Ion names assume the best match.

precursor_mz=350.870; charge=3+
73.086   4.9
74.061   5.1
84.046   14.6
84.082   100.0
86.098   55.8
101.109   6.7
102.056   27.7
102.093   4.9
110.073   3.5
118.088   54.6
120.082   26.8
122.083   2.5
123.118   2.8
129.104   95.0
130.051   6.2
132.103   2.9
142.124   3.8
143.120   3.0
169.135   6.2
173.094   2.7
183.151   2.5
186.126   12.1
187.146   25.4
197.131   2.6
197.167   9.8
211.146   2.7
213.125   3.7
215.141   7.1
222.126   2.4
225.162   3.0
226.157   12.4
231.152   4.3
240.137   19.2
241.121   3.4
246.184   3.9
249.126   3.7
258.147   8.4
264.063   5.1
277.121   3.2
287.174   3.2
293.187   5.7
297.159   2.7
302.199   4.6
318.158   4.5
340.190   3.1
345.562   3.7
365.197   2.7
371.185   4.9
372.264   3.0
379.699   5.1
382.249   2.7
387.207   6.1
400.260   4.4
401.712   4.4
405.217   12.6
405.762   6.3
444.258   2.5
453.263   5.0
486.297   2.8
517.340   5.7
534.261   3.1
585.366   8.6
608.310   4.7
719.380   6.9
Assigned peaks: 74.061 is T immonium, 84.046 is E-18 immonium, 84.082 is K-17 immonium, 86.098 is L/I immonium, 101.109 is a(1), 102.056 is E immonium, 118.088 is y(1), 120.082 is F immonium, 240.137 is b(2)-18, 241.121 is b(2)-17, 258.147 is b(2), 287.174 is int. GKT, 387.207 is b(3)-18, 400.260 is int. GKTL, 401.712 is b(7)-18^2, 405.217 is b(3), 517.340 is y(5), 534.261 is b(4), 719.380 is b(6)
Proposed peptides:
#1 KEFEGKTLV (99%)
Calculated mass: 1049.5757 Da; Explained intensity: 54%; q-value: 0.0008; Residues the ladder does not order: K1-E2, G5-K6, T7-L8

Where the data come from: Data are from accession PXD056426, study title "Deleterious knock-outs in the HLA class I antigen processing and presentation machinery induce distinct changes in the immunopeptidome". Sample source (organism): Homo sapiens. Sample details: strain: HAP1; material: cultured cells; extract: HLA class I immunopeptides (W6/32 immunoprecipitation). No protease was added before measurement. The instrument was Q Exactive HF, and the fragmentation method was HCD.